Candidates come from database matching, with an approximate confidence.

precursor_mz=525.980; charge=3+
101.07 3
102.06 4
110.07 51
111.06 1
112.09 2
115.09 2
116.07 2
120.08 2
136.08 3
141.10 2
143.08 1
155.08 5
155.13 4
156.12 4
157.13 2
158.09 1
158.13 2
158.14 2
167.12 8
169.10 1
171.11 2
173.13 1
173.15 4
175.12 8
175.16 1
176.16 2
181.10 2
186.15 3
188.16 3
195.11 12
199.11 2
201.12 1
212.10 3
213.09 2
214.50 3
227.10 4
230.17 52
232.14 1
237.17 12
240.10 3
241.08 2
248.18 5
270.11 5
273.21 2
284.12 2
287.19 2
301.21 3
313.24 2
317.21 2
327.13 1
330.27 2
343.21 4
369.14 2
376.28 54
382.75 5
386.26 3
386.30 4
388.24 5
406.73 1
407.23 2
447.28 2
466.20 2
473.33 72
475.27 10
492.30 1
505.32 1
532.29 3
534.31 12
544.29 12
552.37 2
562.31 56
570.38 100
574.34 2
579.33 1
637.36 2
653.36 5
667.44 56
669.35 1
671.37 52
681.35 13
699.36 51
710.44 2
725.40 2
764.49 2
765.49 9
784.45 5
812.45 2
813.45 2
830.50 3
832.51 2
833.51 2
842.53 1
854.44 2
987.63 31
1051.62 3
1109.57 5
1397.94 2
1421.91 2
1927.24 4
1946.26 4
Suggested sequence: (tmt)-GTSSHLPPPPK(tmt) (confident, 99%)
Modified residues: a TMT 6/10/11-plex tag on the N-terminus and a TMT 6/10/11-plex tag on K11
Elemental formula: C66[13C]8H120N16[15N]2O19
Calculated mass: 1574.9186 Da
Matched intensity: 74%
Backbone bonds with an ion: 10 of 10
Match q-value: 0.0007
From protein: Protein PRRC2C (PRRC2C, Q9Y520)
Location: 401-411
Precursor neutral mass: 1574.918 Da
Identified fragments: 570.38 -> y3 | 473.33 -> y2 | 562.31 -> b4 | 667.44 -> y4 | 376.28 -> y1 | 671.37 -> a5 | 230.17 -> intact tag | 110.07 -> Imm-H | 699.36 -> b5 | 681.35 -> b5-H2O | 534.31 -> a4 | 237.17 -> y2++ | 195.11 -> internal PP | 544.29 -> b4-H2O | 475.27 -> b3 | 167.12 -> internal PP-CO | 382.75 -> y5++ | 784.45 -> a6 | 388.24 -> b2 | 552.37 -> y3-H2O | 764.49 -> y5 | 447.28 -> a3 | 287.19 -> b1 | 812.45 -> b6 | 406.73 -> b6++

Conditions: Sample from Homo sapiens. Sample conditions: strain: iPSC line with NKX2-1 GFP and SFTPC tdTomato reporters; material: iPSC-derived alveolar epithelial type 2 cells; genotype: doxycycline-inducible KRAS G12D in AAVS1; extract: whole proteome; tmt mix: doxycycline vs vehicle. Enzyme used for proteolysis: trypsin. The mass spectrometer used for acquisition was Q Exactive HF-X. These are deconvoluted peaks, so an ion of higher charge, the precursor included, can appear at its 1+ m/z.